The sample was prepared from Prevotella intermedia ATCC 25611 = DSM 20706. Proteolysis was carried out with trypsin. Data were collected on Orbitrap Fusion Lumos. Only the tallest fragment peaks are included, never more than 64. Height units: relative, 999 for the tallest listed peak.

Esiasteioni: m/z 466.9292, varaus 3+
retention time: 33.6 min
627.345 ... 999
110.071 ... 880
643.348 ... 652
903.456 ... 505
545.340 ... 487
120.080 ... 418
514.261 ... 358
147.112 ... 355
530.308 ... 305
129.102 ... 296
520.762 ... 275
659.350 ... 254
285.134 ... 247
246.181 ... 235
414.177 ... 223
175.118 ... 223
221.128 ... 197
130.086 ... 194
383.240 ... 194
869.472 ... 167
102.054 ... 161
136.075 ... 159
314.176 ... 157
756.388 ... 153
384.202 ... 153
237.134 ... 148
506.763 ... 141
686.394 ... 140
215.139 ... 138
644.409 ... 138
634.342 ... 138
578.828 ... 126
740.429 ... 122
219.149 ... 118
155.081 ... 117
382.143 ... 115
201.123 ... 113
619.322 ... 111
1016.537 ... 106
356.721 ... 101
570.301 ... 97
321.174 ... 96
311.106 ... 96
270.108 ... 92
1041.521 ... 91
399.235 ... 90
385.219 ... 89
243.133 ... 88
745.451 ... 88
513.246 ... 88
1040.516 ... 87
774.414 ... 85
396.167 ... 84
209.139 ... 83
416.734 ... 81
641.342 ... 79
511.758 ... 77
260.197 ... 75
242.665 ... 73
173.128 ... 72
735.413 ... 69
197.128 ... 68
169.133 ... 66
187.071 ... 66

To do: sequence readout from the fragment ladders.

Precursor m/z = 466.9292, charge = 3+, neutral mass = 1397.766 Da.

y series, C-terminal residue first, counted from water plus a proton (19.018):
y1 147.112: +128.094 = K
y2 246.181: +99.069 = V
y3 383.240: +137.059 = H
y4 530.308: +147.068 = F
y5 659.350: +129.042 = E
Intact peptide (MH+) less the final y ion: 739.42 = an unresolved gap

b-ion series, N-terminus onward, starting at 1.007 (a proton):
b2 243.133: +242.126 = possibly E + L/I, or K + N (order not shown)
b3 399.235: +156.102 = R
b5 627.345: +228.110 = possibly D + L/I, or E + V, or M + P (order not shown)
b6 740.429: +113.084 = L/I
b7 869.472: +129.043 = E
b8 1016.537: +147.065 = F
What is left from the last b ion to MH+ less water: 364.23 = an unresolved gap

Result: [242.126]R[228.110]LEFHVK, incomplete where a mass is shown. L = Leu or Ile.

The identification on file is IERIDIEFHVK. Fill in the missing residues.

Gap 242.126 -> IE (242.127)
Gap 228.110 -> ID (228.111)
Calculated mass 1397.767 Da; observed 1397.766 Da.

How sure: very strong
Matched peaks: [(147.112, "y1"), (246.181, "y2"), (383.240, "y3"), (530.308, "y4"), (659.350, "y5"), (578.828, "y9++"), (643.348, "y10++"), (243.133, "b2"), (399.235, "b3"), (627.345, "b5"), (314.176, "b5++"), (740.429, "b6"), (869.472, "b7"), (1016.537, "b8"), (129.102, "y1-H2O"), (130.086, "y1-NH3"), (641.342, "y5-H2O"), (321.174, "y5-H2O++"), (634.342, "y10-H2O++"), (215.139, "a2"), (209.139, "internal-HV-CO"), (237.134, "internal-HV"), (285.134, "internal-FH"), (384.202, "internal-FHV"), (385.219, "internal-RID"), (396.167, "internal-EFH-H2O"), (414.177, "internal-EFH"), (513.246, "internal-EFHV"), (514.261, "internal-ERID"), (102.054, "immonium E"), (110.071, "immonium H"), (120.080, "immonium F")]